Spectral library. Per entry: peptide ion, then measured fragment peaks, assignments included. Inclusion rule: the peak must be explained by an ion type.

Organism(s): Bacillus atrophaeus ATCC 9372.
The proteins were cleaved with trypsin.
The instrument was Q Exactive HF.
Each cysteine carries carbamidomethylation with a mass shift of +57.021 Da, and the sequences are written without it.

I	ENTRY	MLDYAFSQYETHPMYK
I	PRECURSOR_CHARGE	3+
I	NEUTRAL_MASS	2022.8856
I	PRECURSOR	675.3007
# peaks
	[1431.631, 0.089] y11 iso1
	[1430.620, 0.082] y11
	[1283.573, 0.290] y10
	[1068.480, 0.310] y8
	[905.416, 0.180] y7
	[751.344, 0.059] y12^2
	[715.820, 0.101] y11^2
	[642.284, 0.074] y10^2
	[590.260, 0.080] y9-17^2
	[538.269, 0.598] y4
	[441.214, 0.074] y3
	[360.158, 0.205] b3
	[350.134, 0.304] int. DYA
	[310.175, 0.173] y2
	[245.130, 0.186] b2
	[217.136, 1.000] a2
	[147.112, 0.163] y1
$$$$
Confidence: confident